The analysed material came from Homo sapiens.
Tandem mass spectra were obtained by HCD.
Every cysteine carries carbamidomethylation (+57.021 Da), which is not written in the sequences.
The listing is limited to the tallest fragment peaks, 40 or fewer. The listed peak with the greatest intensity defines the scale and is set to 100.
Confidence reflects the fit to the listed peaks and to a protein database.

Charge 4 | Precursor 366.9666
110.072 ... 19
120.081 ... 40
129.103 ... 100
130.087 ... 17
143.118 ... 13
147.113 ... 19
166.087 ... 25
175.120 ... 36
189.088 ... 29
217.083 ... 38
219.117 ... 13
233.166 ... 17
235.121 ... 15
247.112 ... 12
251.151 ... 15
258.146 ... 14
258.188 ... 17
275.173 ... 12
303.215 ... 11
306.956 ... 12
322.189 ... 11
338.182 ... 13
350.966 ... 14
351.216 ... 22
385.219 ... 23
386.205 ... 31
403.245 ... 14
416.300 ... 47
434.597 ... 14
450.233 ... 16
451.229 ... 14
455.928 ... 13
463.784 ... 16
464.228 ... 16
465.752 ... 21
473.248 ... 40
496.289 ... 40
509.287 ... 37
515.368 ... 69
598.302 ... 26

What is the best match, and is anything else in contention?
VM[Oxidation]VKPGSIKPHQK
Reliability: very strong, 99%
Competing matches: none in contention

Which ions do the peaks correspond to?
  147.113 y1
  275.173 y2
  509.287 y4
  496.289 y9++
  455.928 y12+++
  247.112 b2
  129.103 y1-H2O
  130.087 y1-NH3
  258.146 y2-NH3
  219.117 a2
  350.966 prec-CH4SO++++
  110.072 immonium H
  351.216 prec-CH4SO++++ 13C

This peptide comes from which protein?
Elongation factor Tu, mitochondrial (TUFM, P49411), residues 342 to 354.